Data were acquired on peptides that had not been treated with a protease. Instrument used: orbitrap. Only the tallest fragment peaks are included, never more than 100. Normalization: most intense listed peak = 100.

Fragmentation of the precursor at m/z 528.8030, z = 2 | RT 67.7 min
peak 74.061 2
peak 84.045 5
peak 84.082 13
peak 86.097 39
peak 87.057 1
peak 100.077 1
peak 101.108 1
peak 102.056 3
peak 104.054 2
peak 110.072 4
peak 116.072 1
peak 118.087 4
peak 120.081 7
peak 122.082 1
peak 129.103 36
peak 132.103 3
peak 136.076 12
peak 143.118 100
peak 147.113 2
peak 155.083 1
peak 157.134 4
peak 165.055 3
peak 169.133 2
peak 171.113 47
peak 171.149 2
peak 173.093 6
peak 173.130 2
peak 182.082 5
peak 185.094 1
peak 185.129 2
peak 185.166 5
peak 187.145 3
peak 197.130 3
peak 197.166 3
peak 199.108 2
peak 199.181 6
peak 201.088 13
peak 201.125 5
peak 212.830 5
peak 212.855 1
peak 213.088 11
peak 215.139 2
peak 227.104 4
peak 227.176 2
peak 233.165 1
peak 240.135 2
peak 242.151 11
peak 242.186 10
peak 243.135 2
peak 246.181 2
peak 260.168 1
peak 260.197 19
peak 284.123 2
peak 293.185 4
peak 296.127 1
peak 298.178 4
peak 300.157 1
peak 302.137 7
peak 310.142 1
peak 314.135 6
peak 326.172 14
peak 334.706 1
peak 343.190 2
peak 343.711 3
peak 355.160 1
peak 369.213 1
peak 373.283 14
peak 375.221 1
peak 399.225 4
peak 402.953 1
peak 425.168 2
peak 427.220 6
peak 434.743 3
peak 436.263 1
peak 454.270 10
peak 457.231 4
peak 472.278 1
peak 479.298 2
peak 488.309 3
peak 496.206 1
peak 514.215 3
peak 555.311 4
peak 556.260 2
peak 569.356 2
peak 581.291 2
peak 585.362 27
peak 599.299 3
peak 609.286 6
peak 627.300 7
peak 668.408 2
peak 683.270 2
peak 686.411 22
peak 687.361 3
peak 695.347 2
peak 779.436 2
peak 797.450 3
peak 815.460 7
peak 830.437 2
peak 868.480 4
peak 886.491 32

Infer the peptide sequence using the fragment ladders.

Neutral mass 1055.591 Da (precursor m/z 528.8030, 2+).

y ladder, read from the C-terminal end, beginning with water plus a proton (19.018):
y1 132.103: +113.085 = L/I
y2 260.197: +128.094 = K
y3 373.283: +113.086 = L/I
y4 488.309: +115.026 = D
y5 585.362: +97.053 = P
y6 686.411: +101.049 = T
y7 815.460: +129.049 = E
y8 886.491: +71.031 = A
Subtract the last y ion from the whole peptide (MH+): 170.11 = maybe A + V, or G + L/I; order not shown

b ladder as read from the N-terminus, with a proton (1.007) as the base:
b2 171.113: +170.106 = maybe A + V, or G + L/I; order not shown
b3 242.151: +71.038 = A

Putting the steps together: [170.106 Da]AETPDLKL. This is not a full sequence. Leu and Ile weigh the same, so both are written L.

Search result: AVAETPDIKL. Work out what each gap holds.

AV accounts for the 170.106 gap (calc. 170.106).
Peptide mass: 1055.586 Da (calculated).

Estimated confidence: 99%
Fragment matches: 74.061 = T immonium, 84.045 = E-H2O immonium, 84.082 = K-NH3 immonium, 86.097 = L/I immonium, 101.108 = K immonium, 102.056 = E immonium, 132.103 = y1, 143.118 = a2, 171.113 = b2, 173.093 = int AE-CO, 185.094 = int PD-CO, 199.108 = int TP, 201.088 = int AE, 213.088 = int PD, 242.151 = b3, 242.186 = y2-H2O, 260.197 = y2, 284.123 = int AET-H2O, 293.185 = y5^2+, 296.127 = int TPD-H2O, 300.157 = int VAE, 302.137 = int AET, 314.135 = int TPD, 326.172 = int PDI, 334.706 = y6-H2O^2+, 343.711 = y6^2+, 373.283 = y3, 399.225 = y7-H2O^2+, 427.220 = int TPDI, 434.743 = y8-H2O^2+, 454.270 = int PDIK, 488.309 = y4, 585.362 = y5, 686.411 = y6, 797.450 = y7-H2O, 815.460 = y7, 868.480 = y8-H2O, 886.491 = y8